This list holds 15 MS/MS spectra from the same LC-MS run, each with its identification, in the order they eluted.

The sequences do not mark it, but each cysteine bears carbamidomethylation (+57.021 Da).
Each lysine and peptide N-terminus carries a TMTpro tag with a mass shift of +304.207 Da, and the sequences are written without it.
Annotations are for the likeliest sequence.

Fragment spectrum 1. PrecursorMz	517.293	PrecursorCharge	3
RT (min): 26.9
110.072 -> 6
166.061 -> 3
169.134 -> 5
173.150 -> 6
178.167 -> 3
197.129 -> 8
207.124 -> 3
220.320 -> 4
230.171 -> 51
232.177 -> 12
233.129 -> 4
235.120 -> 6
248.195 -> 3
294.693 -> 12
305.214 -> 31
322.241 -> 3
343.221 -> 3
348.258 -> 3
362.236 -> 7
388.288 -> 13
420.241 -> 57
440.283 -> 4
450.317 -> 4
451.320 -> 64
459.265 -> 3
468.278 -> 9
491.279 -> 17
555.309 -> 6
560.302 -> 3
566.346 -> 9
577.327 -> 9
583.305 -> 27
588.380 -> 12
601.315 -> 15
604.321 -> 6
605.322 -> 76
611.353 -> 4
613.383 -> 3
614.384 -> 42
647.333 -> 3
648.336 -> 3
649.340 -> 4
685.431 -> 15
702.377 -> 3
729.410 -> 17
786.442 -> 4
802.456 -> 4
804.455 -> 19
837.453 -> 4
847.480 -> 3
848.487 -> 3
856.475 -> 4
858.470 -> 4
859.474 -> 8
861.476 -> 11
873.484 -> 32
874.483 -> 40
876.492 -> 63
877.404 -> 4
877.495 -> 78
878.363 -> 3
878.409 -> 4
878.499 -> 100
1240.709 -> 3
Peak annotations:
110.072: H immonium
294.693: y2²⁺
305.214: tag ion
343.221: y3²⁺
362.236: b1
451.320: y1
491.279: b2
577.327: a3
588.380: y2
605.322: b3
685.431: y3
702.377: b4
848.487: y4
Best match: GENPYPHK (prob. 99%)

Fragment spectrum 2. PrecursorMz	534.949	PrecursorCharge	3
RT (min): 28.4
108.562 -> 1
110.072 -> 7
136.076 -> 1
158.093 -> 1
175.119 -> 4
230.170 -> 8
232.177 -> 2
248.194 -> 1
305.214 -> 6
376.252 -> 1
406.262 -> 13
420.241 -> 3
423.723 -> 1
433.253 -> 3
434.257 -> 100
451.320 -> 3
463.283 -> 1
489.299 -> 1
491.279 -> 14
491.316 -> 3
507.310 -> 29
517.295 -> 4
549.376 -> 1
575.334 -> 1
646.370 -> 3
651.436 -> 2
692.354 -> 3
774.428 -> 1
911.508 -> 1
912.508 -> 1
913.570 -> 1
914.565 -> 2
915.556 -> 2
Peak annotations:
110.072: H immonium
158.093: y1-NH3
175.119: y1
305.214: tag ion
575.334: y5
646.370: y6
692.354: b4
774.428: y7
Best match: NASDHQAVMGLR (prob. 90%)

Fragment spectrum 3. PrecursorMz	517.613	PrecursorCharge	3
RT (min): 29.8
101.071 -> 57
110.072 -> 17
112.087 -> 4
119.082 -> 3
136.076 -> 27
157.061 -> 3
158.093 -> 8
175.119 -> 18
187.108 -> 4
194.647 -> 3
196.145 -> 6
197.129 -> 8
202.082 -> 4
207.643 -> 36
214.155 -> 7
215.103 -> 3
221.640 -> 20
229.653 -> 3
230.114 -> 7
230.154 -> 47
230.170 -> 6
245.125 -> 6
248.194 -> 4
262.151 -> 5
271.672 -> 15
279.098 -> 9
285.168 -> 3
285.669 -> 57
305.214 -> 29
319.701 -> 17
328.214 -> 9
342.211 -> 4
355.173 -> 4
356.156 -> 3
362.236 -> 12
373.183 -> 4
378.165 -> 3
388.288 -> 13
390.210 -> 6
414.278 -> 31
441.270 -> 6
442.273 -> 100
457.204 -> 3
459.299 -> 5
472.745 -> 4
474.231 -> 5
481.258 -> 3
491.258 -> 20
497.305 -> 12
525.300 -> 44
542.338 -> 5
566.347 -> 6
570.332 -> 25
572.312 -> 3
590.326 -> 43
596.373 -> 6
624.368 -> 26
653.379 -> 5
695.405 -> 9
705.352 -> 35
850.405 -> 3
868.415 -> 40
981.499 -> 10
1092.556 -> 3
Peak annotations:
101.071: Q immonium
110.072: H immonium
112.087: R-NH3 immonium
136.076: Y immonium
158.093: y1-NH3
175.119: y1
187.108: int DV-CO
215.103: int DV
221.640: b1²⁺
230.114: int TQ
245.125: y2-NH3
262.151: y2
279.098: int YD
285.669: b2²⁺
305.214: tag ion
342.211: b3²⁺
373.183: y3-NH3
378.165: int YDV
390.210: y3
414.278: a1
442.273: b1
472.745: b5-NH3²⁺
474.231: y4-NH3
481.258: b5²⁺
491.258: y4
542.338: a2
570.332: b2
572.312: y5-H2O
590.326: y5
705.352: y6
850.405: y7-H2O
868.415: y7
981.499: y8
Best match: HQIYDVTQSR (prob. 99%)

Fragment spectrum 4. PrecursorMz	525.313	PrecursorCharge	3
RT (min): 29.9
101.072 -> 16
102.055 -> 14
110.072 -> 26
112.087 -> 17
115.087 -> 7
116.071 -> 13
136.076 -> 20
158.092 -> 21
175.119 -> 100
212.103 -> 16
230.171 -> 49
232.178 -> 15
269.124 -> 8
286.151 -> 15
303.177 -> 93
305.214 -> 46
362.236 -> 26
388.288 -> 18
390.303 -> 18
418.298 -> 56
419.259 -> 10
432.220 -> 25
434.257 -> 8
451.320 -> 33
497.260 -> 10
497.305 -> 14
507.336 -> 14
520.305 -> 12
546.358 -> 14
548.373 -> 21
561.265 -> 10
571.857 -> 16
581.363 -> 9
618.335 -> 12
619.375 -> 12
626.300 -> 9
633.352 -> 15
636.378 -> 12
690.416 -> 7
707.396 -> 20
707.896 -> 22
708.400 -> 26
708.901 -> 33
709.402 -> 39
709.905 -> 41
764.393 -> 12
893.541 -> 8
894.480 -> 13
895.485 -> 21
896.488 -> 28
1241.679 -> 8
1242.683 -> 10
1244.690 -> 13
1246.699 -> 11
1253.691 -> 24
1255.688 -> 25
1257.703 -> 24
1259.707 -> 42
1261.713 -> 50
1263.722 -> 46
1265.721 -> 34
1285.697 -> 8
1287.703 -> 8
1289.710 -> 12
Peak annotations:
101.072: Q immonium
102.055: E immonium
112.087: R-NH3 immonium
136.076: Y immonium
158.092: y1-NH3
175.119: y1
286.151: y2-NH3
303.177: y2
305.214: tag ion
390.303: a1
418.298: b1
432.220: y3
507.336: b3²⁺
561.265: y4
571.857: b4²⁺
581.363: b2
636.378: b5²⁺
Best match: IYKEEQR (prob. 99%)

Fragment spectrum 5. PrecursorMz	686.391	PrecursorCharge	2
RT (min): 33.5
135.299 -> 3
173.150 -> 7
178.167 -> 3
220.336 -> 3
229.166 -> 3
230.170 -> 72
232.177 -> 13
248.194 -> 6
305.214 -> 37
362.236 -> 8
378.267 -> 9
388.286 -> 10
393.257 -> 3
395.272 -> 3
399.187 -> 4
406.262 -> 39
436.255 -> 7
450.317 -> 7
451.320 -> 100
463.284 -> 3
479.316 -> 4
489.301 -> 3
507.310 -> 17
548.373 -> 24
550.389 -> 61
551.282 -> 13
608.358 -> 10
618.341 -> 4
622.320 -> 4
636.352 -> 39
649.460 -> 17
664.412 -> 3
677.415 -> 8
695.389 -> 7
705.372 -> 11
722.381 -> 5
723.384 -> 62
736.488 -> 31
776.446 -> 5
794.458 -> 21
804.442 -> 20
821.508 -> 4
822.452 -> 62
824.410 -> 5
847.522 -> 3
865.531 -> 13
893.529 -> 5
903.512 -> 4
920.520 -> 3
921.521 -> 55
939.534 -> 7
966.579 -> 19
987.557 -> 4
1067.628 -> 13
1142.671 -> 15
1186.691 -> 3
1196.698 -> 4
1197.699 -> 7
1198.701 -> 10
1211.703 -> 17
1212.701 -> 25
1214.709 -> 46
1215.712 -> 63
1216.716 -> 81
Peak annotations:
305.214: tag ion
436.255: b1
451.320: y1
548.373: y2
551.282: b2
622.320: b3
821.508: y5
824.410: b5
Best match: MDATTPK (prob. 90%)
Apparently also in the isolation window: TTESVVK, charge 2, m/z 686.42; its peaks: b2 507.310, y2 550.389, b3 636.352, y3 649.460, b4 723.384, y4 736.488, b5 822.452, y5 865.531, b6 921.521, y6 966.579

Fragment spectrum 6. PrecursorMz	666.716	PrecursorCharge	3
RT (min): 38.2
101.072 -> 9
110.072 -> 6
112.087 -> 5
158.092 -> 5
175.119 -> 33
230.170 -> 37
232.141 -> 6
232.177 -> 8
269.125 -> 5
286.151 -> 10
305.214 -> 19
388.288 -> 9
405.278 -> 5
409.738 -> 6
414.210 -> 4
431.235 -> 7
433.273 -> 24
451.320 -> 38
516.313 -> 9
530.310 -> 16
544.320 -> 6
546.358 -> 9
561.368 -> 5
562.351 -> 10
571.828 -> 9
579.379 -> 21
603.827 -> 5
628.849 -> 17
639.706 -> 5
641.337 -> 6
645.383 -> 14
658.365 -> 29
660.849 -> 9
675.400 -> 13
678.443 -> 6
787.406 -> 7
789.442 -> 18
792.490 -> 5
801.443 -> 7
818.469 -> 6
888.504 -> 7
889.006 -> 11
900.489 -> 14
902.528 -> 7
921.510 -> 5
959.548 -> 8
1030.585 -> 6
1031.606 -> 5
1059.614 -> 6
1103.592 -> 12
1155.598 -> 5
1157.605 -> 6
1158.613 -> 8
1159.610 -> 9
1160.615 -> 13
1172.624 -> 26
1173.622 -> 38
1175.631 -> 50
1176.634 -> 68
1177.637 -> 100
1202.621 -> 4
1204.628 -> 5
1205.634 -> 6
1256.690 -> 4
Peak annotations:
101.072: Q immonium
112.087: R-NH3 immonium
305.214: tag ion
409.738: b4²⁺
451.320: y1
530.310: b6²⁺
561.368: y2-H2O
562.351: y2-NH3
579.379: y2
603.827: b7²⁺
645.383: p-CH4SO³⁺
660.849: b8²⁺
678.443: y3
792.490: y4
801.443: b4-NH3
818.469: b4
1059.614: b6
1256.690: b8-CH4SO
Best match: RVEELQM(ox)NVQK (prob. 99%)
Apparently also in the isolation window: QLENLGAQR, charge 2, m/z 666.88; its peaks: y1 175.119, y4 431.235, y5 544.320, b2 546.358, y6 658.365, b3 675.400, y7 787.406, b4 789.442, y8 900.489, b5 902.528, b6 959.548, b7 1030.585

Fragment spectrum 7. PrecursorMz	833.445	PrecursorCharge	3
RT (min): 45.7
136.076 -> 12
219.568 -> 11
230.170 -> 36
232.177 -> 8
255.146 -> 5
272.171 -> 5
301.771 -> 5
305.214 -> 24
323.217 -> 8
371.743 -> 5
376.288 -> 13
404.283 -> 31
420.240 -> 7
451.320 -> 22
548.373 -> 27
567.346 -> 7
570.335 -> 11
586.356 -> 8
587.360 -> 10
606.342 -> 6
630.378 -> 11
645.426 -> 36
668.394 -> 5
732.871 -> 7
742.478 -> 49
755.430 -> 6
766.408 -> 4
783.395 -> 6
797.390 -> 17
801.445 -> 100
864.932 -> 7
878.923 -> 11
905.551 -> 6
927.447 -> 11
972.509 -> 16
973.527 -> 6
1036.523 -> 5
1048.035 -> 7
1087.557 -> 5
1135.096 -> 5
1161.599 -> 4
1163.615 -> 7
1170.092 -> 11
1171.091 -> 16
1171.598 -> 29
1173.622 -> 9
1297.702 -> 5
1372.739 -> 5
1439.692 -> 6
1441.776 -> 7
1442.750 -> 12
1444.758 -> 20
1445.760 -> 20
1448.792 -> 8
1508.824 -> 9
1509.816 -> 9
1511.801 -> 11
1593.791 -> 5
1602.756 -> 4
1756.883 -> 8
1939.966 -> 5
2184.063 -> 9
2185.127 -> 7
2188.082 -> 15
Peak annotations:
136.076: Y immonium
305.214: tag ion
323.217: y3²⁺
371.743: y4²⁺
376.288: a1
404.283: b1
451.320: y1
548.373: y2
567.346: b2
645.426: y3
668.394: b3
732.871: b10²⁺
742.478: y4
755.430: b4
797.390: b11²⁺
878.923: b12²⁺
905.551: y5
927.447: b13²⁺
Best match: VYTSSTSYRDEYPPPK (prob. 90%)

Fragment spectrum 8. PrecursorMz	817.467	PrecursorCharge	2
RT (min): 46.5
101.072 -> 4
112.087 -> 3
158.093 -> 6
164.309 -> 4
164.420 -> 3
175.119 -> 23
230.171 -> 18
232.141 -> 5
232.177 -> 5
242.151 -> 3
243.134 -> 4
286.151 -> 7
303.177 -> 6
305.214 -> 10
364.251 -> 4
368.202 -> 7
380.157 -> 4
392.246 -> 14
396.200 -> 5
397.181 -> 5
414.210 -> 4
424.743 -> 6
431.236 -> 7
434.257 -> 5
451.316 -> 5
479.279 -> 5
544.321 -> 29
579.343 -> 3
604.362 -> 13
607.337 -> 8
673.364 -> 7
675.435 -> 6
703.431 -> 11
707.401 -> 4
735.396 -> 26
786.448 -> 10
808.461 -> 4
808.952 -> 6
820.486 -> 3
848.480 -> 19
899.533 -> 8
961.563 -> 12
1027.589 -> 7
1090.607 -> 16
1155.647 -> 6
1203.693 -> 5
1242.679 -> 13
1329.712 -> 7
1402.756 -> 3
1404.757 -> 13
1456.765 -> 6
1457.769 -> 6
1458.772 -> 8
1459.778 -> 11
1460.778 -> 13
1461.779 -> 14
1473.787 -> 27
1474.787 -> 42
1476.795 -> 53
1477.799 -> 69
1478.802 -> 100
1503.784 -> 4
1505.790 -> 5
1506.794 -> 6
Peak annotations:
101.072: Q immonium
112.087: R-NH3 immonium
158.093: y1-NH3
175.119: y1
286.151: y2-NH3
303.177: y2
305.214: tag ion
364.251: a1
392.246: b1
414.210: y3-NH3
431.236: y3
479.279: b2
544.321: y4
579.343: a3
607.337: b3
673.364: y5
707.401: a4
735.396: b4
786.448: y6
808.461: p-H2O²⁺
808.952: p-NH3²⁺
820.486: a5
848.480: b5
899.533: y7
961.563: b6
1027.589: y8
1090.607: b7
1155.647: y9
1203.693: b8
1242.679: y10
Best match: SSQQILEIQQR (prob. 99%)

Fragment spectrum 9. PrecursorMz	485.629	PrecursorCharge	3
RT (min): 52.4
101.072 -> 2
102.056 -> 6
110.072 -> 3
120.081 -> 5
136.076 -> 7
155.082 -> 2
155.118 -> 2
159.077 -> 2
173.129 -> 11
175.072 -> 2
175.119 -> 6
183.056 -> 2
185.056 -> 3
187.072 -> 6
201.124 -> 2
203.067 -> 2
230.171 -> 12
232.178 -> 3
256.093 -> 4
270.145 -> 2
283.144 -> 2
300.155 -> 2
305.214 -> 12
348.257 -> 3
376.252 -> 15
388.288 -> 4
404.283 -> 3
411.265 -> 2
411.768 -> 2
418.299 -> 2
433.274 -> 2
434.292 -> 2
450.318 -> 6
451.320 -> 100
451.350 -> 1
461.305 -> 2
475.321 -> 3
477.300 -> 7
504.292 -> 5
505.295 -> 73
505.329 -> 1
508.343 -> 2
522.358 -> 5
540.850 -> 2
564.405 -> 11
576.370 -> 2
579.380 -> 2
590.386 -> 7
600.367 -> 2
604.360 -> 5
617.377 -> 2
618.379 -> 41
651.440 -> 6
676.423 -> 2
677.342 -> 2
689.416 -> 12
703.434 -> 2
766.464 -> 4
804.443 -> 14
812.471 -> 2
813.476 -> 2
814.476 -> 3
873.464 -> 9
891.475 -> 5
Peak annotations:
102.056: E immonium
159.077: int AD-CO
173.129: int SI-CO
175.072: int DS-CO
185.056: int DS-H2O
187.072: int AD
201.124: int SI
203.067: int DS
300.155: int IAD
305.214: tag ion
348.257: a1
376.252: b1
434.292: y1-NH3
451.320: y1
477.300: a2
505.295: b2
564.405: y2
590.386: a3
600.367: b3-H2O
618.379: b3
651.440: y3
689.416: b4
766.464: y4
804.443: b5
873.464: b6-H2O
891.475: b6
Best match: AEIADSIK (prob. 99%)

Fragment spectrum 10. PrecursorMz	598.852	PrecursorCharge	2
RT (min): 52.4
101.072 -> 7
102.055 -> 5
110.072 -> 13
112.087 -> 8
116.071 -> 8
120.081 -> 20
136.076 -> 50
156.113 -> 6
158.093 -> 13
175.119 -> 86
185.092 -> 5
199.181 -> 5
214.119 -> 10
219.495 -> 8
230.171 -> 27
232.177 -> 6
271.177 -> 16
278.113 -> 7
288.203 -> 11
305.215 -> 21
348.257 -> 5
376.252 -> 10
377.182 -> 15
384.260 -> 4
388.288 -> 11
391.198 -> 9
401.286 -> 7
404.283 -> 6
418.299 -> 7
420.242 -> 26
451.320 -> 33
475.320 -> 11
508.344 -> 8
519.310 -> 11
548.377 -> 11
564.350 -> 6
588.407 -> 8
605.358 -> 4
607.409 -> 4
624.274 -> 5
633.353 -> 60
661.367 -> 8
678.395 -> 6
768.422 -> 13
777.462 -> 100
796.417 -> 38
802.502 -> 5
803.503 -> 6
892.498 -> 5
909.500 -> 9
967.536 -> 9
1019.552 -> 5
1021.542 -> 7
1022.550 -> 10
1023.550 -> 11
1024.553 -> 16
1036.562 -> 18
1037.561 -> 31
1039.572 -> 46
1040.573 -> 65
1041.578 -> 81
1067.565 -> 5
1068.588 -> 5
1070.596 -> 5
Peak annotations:
112.087: R-NH3 immonium
136.076: Y immonium
158.093: y1-NH3
175.119: y1
214.119: int VN
271.177: y2-NH3
278.113: int NY
288.203: y2
305.215: tag ion
377.182: int VNY
384.260: y3-NH3
391.198: int NYI
401.286: y3
420.242: b1
519.310: b2
564.350: y4
605.358: a3
633.353: b3
661.367: y5-NH3
678.395: y5
768.422: a4
777.462: y6
796.417: b4
909.500: b5
Best match: DVNYIIR (prob. 99%)

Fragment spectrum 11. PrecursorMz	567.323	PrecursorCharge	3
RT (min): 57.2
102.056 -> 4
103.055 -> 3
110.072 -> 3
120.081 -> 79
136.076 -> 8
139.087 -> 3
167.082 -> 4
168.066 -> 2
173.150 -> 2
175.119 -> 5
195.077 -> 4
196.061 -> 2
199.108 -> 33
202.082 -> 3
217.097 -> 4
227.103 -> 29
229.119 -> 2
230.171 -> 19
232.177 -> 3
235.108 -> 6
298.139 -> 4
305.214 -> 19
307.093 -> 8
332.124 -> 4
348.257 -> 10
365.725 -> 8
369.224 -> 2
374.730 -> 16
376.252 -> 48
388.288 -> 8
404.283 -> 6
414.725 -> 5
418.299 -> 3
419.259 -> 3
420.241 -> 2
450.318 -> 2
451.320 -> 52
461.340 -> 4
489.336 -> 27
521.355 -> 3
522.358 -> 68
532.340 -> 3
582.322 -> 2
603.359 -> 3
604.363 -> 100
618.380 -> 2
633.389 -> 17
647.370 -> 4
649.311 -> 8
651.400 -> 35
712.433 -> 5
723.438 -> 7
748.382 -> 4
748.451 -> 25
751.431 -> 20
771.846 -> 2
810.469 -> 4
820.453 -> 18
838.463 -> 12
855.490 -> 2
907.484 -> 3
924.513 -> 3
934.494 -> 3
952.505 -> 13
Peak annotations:
102.056: E immonium
120.081: F immonium
199.108: int PE-CO
202.082: int SN
217.097: int FS-H2O
227.103: int PE
229.119: int ID
235.108: int FS
298.139: int PEA
305.214: tag ion
348.257: a1
365.725: y4-H2O²⁺
374.730: y4²⁺
376.252: b1
451.320: y1
461.340: a2
489.336: b2
522.358: y2
604.363: b3
633.389: y3-H2O
651.400: y3
723.438: a4
748.451: y4
751.431: b4
810.469: a5
820.453: b5-H2O
838.463: b5
924.513: a6
934.494: b6-H2O
952.505: b6
Best match: AIDFSNPEAK (prob. 99%)

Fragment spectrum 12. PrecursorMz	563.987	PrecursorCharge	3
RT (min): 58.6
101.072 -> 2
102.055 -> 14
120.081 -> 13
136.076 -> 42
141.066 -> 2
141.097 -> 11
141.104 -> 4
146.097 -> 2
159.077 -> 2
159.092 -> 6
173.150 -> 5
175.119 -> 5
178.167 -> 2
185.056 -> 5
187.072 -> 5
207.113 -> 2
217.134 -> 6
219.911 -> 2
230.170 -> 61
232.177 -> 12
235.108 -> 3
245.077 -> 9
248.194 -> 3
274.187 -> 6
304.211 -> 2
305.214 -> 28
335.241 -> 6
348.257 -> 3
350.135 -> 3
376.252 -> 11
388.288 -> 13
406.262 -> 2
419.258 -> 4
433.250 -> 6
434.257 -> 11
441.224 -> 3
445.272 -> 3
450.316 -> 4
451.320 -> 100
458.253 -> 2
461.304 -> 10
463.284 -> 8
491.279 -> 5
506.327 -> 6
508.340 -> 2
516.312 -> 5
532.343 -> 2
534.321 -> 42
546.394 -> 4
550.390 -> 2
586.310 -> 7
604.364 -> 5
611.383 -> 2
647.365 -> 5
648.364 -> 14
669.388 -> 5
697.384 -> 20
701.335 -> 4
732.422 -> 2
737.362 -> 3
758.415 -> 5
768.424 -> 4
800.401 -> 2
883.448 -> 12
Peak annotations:
101.072: Q immonium
102.055: E immonium
175.119: y1
274.187: y2
305.214: tag ion
406.262: a1
434.257: b1
463.284: a2
491.279: b2
604.364: b3
732.422: b4
758.415: y7
Best match: EGLQTVGALQDVR (prob. 90%)
Apparently also in the isolation window: AGTNIEVDGAPWR, charge 3, m/z 563.97; its peaks: y3 458.253, b3 534.321, y5 586.310, b4 648.364, y6 701.335, y7 800.401

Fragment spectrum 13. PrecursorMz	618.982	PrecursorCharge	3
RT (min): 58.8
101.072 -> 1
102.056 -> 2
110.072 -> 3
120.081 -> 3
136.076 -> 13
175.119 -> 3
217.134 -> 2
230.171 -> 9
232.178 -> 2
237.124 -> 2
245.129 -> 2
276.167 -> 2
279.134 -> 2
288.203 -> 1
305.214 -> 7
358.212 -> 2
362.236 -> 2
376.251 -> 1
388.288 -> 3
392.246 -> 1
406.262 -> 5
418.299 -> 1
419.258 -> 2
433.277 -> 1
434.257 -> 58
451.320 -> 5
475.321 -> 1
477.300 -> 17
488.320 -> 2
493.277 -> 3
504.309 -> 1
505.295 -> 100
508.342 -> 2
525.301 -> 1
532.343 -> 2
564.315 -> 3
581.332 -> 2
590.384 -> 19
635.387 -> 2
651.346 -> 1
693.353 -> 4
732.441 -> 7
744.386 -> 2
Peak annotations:
102.056: E immonium
120.081: F immonium
175.119: y1
276.167: y2
305.214: tag ion
358.212: y3-NH3
362.236: b1
488.320: y4
493.277: b2
564.315: b3
635.387: y5
651.346: b4
732.441: y6
Best match: GMASGGGDGEPFLVTR (prob. 90%)

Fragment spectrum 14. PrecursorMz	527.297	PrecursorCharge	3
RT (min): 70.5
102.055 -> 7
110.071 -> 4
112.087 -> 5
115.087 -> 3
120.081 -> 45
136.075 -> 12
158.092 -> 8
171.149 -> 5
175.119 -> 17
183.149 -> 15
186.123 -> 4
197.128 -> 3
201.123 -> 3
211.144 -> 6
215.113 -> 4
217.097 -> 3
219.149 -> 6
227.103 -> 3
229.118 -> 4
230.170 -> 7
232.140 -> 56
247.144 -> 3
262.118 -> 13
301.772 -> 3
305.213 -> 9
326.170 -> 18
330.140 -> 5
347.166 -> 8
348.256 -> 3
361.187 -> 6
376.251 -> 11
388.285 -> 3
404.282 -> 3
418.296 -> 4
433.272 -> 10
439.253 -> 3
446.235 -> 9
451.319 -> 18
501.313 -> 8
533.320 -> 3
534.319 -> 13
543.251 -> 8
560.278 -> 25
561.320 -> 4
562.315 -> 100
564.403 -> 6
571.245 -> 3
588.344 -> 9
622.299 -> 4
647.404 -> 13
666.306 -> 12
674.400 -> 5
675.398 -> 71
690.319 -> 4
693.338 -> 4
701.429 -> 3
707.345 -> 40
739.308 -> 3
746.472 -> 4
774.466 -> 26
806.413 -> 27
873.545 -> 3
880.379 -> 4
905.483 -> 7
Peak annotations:
102.055: E immonium
112.087: R-NH3 immonium
120.081: F immonium
158.092: y1-NH3
175.119: y1
215.113: y2-NH3
219.149: int VF-CO
232.140: y2
247.144: int VF
262.118: int FN
305.213: tag ion
330.140: y3-NH3
347.166: y3
348.256: a1
361.187: int VFN
376.251: b1
433.272: b2
446.235: y4
534.319: a3
543.251: y5-NH3
560.278: y5
562.315: b3
647.404: a4
675.398: b4
690.319: y6-NH3
707.345: y6
746.472: a5
774.466: b5
806.413: y7
905.483: y8
Best match: AGEIVVFNVDGR (prob. 99%)

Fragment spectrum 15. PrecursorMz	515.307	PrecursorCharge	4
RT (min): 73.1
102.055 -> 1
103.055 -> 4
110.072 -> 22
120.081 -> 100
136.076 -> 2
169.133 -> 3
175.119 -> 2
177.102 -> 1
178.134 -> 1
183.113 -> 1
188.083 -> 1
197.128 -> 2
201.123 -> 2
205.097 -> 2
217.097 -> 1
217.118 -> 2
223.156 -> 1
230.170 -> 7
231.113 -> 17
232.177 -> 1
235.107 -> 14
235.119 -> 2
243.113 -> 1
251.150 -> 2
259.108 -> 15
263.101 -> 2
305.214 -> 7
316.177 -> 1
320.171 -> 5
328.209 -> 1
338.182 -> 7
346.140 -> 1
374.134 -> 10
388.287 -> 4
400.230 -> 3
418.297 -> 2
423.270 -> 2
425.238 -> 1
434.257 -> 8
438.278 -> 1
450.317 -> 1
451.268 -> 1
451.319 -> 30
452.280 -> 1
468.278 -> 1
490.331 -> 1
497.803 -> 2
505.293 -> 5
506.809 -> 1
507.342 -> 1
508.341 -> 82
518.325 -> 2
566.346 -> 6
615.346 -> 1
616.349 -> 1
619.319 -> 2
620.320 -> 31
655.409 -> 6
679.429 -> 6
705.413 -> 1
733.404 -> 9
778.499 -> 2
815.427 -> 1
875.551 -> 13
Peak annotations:
102.055: E immonium
110.072: H immonium
305.214: tag ion
320.171: int SLH-H2O
338.182: int SLH
425.238: int PVLD
434.257: b1
438.278: y5²⁺
451.268: int ISLH
451.319: y1
497.803: y6-H2O²⁺
505.293: b2
506.809: y6²⁺
566.346: y2
620.320: b3
679.429: y3
705.413: a4
733.404: b4
778.499: y4
875.551: y5
Best match: EADLISLHPVLDK (prob. 99%)

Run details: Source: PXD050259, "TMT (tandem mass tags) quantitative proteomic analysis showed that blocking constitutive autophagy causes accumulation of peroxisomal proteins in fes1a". Sample source (organism): Arabidopsis thaliana. The sample: material: seedlings; medium: MS solid medium. The protease used was trypsin. Peptides were fragmented with HCD and the spectra were recorded on Q Exactive HF.